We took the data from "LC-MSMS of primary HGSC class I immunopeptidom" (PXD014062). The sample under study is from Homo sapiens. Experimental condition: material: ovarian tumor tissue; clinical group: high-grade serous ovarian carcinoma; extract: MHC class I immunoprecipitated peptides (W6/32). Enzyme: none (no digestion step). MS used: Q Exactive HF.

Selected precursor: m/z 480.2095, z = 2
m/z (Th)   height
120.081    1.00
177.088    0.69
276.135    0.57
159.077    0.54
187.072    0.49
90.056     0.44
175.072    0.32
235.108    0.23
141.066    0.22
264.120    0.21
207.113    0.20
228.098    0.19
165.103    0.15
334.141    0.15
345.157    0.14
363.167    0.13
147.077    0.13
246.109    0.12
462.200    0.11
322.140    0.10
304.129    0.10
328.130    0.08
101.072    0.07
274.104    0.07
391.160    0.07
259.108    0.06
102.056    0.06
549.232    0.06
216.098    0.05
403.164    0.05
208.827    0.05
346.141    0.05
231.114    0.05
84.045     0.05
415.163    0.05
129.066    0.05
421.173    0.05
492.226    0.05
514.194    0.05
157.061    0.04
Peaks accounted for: y1 +A 90.056, y2 +S 177.088, y3 +S 264.120, b2 +GE 187.072, b3 +F 334.141, b4 +Q 462.200, b5 +S 549.232, y3-H2O 246.109, a2 159.077, internal-SS-CO 147.077, internal-SS-H2O 157.061, internal-SS 175.072, internal-SF-CO 207.113, internal-QS 216.098, internal-SF 235.108, internal-FQ 276.135, internal-SFS-H2O 304.129, internal-SFS 322.140, internal-FQS-H2O 345.157, internal-FQS 363.167, imm. E-H2O 84.045, imm. Q 101.072, imm. E 102.056, imm. F 120.081
Candidate sequences: {"GEFQSFSSA": 0.99}
Modified residues: none
Share of listed intensity explained: 83%
Bond coverage: 7 of 8